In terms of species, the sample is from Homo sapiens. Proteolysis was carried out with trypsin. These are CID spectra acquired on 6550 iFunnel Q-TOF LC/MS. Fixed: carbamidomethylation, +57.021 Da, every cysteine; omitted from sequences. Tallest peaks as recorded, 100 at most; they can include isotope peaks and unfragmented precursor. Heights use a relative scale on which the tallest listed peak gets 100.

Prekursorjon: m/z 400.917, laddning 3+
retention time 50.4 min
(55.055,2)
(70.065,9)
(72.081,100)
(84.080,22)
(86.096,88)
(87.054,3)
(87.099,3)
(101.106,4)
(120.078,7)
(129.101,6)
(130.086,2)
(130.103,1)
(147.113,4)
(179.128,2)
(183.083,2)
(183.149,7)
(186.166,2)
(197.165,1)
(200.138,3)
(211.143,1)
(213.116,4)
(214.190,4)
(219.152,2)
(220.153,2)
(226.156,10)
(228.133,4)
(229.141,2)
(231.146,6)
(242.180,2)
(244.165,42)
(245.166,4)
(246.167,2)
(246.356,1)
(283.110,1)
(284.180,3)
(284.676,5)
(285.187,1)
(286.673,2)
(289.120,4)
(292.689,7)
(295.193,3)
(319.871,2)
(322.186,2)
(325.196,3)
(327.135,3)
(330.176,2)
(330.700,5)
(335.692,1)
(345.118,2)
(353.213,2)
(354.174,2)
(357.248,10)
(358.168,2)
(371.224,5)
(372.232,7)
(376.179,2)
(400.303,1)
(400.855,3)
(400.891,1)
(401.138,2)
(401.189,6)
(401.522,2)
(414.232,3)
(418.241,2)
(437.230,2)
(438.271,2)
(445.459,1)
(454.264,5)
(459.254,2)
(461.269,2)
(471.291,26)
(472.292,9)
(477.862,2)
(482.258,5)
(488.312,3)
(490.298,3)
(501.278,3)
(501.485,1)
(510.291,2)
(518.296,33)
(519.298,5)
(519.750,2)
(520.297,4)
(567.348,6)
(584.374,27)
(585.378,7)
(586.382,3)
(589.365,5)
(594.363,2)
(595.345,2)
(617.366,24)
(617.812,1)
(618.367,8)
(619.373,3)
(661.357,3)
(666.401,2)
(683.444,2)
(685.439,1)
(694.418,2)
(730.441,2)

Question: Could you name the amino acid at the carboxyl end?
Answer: Lysine, K.

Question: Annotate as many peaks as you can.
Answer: 147.113 = y1 | 244.165 = y2 | 357.248 = y3 | 179.128 = y3 2+ | 471.291 = y4 | 584.374 = y5 | 292.689 = y5 2+ | 683.444 = y6 | 371.224 = b3 | 518.296 = b4 | 617.366 = b5 | 730.441 = b6 | 129.101 = y1-H2O | 130.086 = y1-NH3 | 226.156 = y2-H2O | 454.264 = y4-NH3 | 567.348 = y5-NH3 | 284.180 = y5-NH3 2+ | 353.213 = b3-H2O | 501.278 = b4-NH3 | 414.232 = b7-NH3 2+ | 101.106 = a1 | 214.190 = a2 | 490.298 = a4 | 589.365 = a5 | 183.149 = internal LP-CO | 200.138 = internal LN-CO | 211.143 = internal LP | 228.133 = internal LN | 438.271 = internal LNLP | 70.065 = imm(P) | 72.081 = imm(V) | 84.080 = imm(K-NH3) | 86.096 = imm(L/I) | 87.054 = imm(N) | 120.078 = imm(F) | 87.099 = imm(L/I) iso1 | 130.103 = y1-H2O iso1 | 245.166 = y2 iso1 | 472.292 = y4 iso1 | 519.298 = b4 iso1 | 520.297 = b4 iso2 | 585.378 = y5 iso1 | 586.382 = y5 iso2 | 618.367 = b5 iso1 | 619.373 = b5 iso2

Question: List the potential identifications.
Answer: KIEFVLNLPK (confident, 99%)